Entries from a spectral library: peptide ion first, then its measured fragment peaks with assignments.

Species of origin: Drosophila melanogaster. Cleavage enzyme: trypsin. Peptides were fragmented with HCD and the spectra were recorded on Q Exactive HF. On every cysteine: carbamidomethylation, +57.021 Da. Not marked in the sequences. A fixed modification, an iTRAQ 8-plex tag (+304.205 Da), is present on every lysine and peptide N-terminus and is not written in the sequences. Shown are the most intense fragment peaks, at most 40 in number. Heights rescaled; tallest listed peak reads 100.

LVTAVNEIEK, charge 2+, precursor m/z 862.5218
101.071[14]
102.055[16] Imm-E
110.071[23]
129.102[13]
130.068[22]
136.075[20]
139.086[15]
141.093[20]
141.102[22]
143.100[64]
145.099[25]
145.109[39]
147.108[34]
149.116[11]
161.110[25]
162.094[11]
163.097[12]
163.110[18]
165.117[16]
166.101[19]
167.081[10]
175.118[11]
201.183[100]
203.182[33]
205.190[15]
219.193[57]
221.193[22]
223.200[11]
244.091[12]
305.207[36] tag ion
348.251[29]
390.296[12] a1
418.292[79] b1
451.314[51] y1
517.361[27] b2
534.277[12]
580.354[13] y2
689.445[18] b4
788.513[15] b5
1031.597[11] b7
Match probability: 0.99